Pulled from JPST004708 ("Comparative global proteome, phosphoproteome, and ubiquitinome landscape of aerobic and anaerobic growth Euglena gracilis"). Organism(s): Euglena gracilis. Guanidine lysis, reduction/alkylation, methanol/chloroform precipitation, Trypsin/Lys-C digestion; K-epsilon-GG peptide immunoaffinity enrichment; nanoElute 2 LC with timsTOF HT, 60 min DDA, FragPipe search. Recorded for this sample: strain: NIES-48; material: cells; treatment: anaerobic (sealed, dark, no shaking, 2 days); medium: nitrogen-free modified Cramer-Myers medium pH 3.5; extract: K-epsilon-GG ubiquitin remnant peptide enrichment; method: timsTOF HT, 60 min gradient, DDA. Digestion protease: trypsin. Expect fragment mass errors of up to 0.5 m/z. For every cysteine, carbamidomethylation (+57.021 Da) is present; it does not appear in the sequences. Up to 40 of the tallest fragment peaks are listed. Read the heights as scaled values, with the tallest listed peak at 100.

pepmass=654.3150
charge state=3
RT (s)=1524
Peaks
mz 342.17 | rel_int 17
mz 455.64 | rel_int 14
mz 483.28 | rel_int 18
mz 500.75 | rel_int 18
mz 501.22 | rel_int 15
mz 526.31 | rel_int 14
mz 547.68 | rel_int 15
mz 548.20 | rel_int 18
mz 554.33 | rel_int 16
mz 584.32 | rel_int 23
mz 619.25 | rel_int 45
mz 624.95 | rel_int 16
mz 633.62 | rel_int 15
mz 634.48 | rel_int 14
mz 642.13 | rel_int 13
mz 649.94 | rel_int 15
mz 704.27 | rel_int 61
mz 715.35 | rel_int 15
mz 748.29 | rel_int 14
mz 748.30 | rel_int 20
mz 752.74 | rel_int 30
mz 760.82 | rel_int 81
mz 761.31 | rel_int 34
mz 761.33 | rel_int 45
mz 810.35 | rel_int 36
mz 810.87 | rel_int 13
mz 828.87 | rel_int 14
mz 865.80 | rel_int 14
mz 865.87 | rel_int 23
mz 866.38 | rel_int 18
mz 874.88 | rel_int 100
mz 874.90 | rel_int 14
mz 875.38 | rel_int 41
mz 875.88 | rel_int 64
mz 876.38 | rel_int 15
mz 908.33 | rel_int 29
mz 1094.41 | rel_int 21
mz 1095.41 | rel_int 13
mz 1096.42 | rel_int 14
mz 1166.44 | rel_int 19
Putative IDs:
1) VIEVLK(+114.04)AGECEADEER - 99%
Modifications: a diglycine remnant of ubiquitin on K6; Formula: C80H133N23O32S; Calculated mass: 1959.9208 Da; Mass error: +1.2 ppm; Intensity explained: 49%; Backbone bonds with an ion: 9 of 15; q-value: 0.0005; Protein: 60S large subunit ribosomal protein P2 (A0A7L5NVS3); Protein positions: 22-37; Observed mass: 1959.923 Da; Order not fixed by the main ion series: V1-I2, K6-A7, G8-E9, D13-R16
Peak annotations: 548.20 [y4], 619.25 [y5], 748.30 [y6], 908.33 [y7], 1094.41 [y9], 547.68 [y9^2+], 704.27 [y11^2+], 760.82 [y12^2+], 810.35 [y13^2+], 874.88 [y14^2+], 342.17 [b3], 554.33 [b5], 865.87 [y14-H2O^2+], 526.31 [a5], 1095.41 [y9 isotope]